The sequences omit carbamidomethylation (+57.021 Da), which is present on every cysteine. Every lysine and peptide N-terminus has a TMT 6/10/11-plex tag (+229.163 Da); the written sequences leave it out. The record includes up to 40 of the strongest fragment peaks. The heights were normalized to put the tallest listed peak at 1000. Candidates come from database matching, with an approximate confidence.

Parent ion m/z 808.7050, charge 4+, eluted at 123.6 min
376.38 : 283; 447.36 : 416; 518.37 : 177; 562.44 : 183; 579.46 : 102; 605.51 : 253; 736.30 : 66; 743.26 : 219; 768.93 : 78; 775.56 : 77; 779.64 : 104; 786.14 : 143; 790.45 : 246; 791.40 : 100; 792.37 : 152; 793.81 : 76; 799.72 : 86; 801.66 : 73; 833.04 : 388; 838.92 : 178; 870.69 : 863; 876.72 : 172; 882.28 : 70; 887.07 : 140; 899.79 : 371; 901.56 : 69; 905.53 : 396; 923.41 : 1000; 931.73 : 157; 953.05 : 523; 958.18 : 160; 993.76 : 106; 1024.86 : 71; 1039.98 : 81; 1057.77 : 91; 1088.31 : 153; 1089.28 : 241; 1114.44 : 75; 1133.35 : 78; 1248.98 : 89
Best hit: SLEGDLEDLKDQIAQLEASLSAAK
Match confidence: confident, 99%
Mods: only the fixed ones
Molecular formula: C132[13C]12H242N31[15N]3O48
Precursor mass error: +1.7 ppm
Protein match: Lamin-B1 (Lmnb1, P14733)
Location: 159-182
Organism: Mus musculus
Neutral mass: 3230.791 Da
Fragment assignments:
376.38,y1
447.36,y2
518.37,y3
605.51,y4
876.72,y7
901.56,b12^2
958.18,b13^2
993.76,b14^2
1057.77,b15^2
1114.44,b16^2
1248.98,b19-18^2

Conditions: Source organism: Mus musculus. Sample details: strain: CL4 TCR transgenic BALB/c; material: CD8+ cytotoxic T cells; medium: IL-2 medium; extract: streptavidin pull-down of APEX2 biotinylated proteins. Protease: trypsin. Tandem mass spectra were obtained on Orbitrap Fusion by means of CID fragmentation. Fragment masses are of low resolution, good to about 0.5 m/z.